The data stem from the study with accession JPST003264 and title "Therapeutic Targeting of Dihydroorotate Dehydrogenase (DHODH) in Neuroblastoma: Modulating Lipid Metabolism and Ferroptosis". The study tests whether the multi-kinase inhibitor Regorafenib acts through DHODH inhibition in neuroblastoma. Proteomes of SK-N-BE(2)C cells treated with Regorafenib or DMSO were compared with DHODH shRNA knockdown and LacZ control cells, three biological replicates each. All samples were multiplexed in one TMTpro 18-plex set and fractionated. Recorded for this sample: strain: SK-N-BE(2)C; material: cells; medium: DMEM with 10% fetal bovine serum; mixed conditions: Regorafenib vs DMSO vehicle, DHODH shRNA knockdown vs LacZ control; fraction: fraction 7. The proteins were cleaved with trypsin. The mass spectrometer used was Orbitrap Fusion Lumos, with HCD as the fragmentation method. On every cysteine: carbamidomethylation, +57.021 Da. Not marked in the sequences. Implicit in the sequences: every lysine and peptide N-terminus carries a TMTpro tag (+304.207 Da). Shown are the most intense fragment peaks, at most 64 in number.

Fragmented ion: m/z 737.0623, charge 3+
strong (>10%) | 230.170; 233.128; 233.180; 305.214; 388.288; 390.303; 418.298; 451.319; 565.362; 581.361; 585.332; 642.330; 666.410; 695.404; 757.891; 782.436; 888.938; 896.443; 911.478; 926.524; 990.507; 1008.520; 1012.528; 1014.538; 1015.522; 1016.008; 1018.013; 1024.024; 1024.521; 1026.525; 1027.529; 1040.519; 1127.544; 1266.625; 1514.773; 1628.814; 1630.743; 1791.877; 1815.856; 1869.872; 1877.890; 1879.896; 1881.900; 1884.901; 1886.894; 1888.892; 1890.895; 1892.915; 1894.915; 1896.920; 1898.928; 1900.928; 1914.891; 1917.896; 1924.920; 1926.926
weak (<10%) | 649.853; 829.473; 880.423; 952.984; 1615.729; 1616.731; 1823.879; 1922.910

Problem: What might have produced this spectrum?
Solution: LYNSEESRPYTNK (prob. 99%)

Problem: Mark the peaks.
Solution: {"cleaved tag": 305.21, "a1+": 390.30, "b1+": 418.30, "y1+": 451.32, "y2+": 565.36, "b2+": 581.36, "y7++": 585.33, "b8++": 642.33, "y8++": 649.85, "y3+": 666.41, "b3+": 695.40, "y10++": 757.89, "b4+": 782.44, "y4+": 829.47, "y12++": 896.44, "b5+": 911.48, "y5+": 926.52, "a6+": 1012.53, "b6+": 1040.52, "b7+": 1127.54, "b8-NH3+": 1266.63, "y10+": 1514.77, "y11+": 1628.81, "y12+": 1791.88}

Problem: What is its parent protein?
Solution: Cyclin-dependent kinase 12 (CDK12, Q9NYV4), residues 883 to 895.

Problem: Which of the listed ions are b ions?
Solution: b1, b2, b3, b4, b5, b6, b7 and b8.

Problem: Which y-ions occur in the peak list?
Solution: y1, y2, y3, y4, y5, y7, y8, y10, y11 and y12.

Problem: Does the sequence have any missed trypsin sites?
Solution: None present.